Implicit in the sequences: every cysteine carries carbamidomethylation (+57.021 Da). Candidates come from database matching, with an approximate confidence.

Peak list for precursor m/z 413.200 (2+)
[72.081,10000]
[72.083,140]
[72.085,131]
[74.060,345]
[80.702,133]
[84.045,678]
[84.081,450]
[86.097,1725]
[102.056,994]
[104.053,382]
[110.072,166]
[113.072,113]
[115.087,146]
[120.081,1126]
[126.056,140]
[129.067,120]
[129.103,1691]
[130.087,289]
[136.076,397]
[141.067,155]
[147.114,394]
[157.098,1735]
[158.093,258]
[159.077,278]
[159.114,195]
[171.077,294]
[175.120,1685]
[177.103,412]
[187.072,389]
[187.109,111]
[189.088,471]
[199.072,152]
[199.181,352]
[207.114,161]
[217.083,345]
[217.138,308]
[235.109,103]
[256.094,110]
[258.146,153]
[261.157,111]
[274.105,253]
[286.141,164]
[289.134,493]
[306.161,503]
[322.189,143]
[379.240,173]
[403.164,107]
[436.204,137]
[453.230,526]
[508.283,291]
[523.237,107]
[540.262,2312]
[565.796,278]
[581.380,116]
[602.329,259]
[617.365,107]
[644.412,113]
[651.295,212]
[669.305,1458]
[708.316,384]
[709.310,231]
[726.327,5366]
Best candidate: VGESFMR
P(correct): 99%
Not ruled out: -
Formula: C35H56N10O11S
Calculated mass: 824.3851 Da
Matched intensity: 79%
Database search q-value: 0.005
Order taken from the database: none
Peak annotations: y1 175.120; y2 306.161; y3 453.230; y4 540.262; y5 669.305; y6 726.327; b2 157.098; b3 286.141; y1-NH3 158.093; y2-NH3 289.134; y3-NH3 436.204; y4-NH3 523.237; y5-H2O 651.295; y6-H2O 708.316; a2 129.103; a3 258.146; internal GE-CO 159.077; internal GE 187.072; internal ES-CO 189.088; internal ES-H2O 199.072; internal SF-CO 207.114; internal ES 217.083; internal SF 235.109; internal GES-H2O 256.094; internal GES 274.105; immonium V 72.081; immonium E-H2O 84.045; immonium E 102.056; immonium M 104.053; immonium F 120.081

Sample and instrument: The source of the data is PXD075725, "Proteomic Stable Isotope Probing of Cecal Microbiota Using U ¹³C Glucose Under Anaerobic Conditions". Conditions of this sample: organism: mouse cecal microbiota; treatment: 100% U-13C glucose labelling; medium: deoxygenated M9 medium with 0.3 g/L sodium thioglycolate; setting: anaerobic incubation. The sample was digested using trypsin. The mass spectrometer used was Orbitrap Fusion Lumos, with HCD as the fragmentation method.